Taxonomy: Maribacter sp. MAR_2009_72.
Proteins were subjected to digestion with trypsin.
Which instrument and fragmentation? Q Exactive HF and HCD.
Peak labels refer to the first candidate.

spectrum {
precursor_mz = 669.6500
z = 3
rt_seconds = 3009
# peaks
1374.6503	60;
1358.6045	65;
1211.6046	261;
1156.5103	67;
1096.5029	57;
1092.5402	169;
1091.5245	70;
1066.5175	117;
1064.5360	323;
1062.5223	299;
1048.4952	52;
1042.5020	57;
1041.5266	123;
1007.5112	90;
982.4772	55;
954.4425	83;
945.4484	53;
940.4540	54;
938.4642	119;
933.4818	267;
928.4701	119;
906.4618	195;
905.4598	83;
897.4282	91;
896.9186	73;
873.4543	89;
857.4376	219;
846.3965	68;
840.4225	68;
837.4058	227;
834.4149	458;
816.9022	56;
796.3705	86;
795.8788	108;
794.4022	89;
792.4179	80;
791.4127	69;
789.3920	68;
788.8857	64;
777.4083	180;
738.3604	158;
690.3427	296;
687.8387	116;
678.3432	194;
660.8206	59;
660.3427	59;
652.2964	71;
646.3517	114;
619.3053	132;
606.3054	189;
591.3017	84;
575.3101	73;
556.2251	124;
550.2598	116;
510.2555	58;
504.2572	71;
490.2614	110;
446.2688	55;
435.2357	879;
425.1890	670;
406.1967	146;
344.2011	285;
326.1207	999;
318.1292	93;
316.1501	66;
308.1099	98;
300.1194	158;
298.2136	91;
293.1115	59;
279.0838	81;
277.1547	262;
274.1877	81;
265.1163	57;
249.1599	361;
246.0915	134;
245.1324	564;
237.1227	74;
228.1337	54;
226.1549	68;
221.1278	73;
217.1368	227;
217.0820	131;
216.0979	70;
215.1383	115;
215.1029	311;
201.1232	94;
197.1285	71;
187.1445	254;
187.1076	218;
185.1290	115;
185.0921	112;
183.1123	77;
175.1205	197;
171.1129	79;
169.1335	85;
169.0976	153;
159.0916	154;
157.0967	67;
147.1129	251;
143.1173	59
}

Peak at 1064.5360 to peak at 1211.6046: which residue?
The distance between the peaks is 147.0686, which fits the residue mass of phenylalanine (F), 147.0684.

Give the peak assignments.
y1 +R	175.1205
y3 +PY	435.2357
y4 +D	550.2598
y7 +EVK	906.4618
y8 +T	1007.5112
y8 2+	504.2572
y9 +G	1064.5360
y10 +F	1211.6046
y10 2+	606.3054
y11 +Y	1374.6503
y11 2+	687.8387
y12 2+ +T	738.3604
y13 2+ +D	795.8788
y14 2+ +T	846.3965
y15 2+ +T	896.9186
y16 2+ +D	954.4425
b2 +VD	215.1029
b3 +T	316.1501
y5-H2O	660.3427
y14-H2O 2+	837.4058
a2	187.1076
int(DTT-H2O)	300.1194
int(DTT)	318.1292
y15 2+ isotope	897.4282

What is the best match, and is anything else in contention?
VDTTDTYFGTEVKDPYR
Reliability: almost certain
Not ruled out: nothing close
Probable second peptide in the scan: MPKPEIGSVGATFAESEVR (3+, m/z 669.01): y2 274.1877, y4 490.2614, y5 619.3053, y6 690.3427, b8 840.4225, y10 1066.5175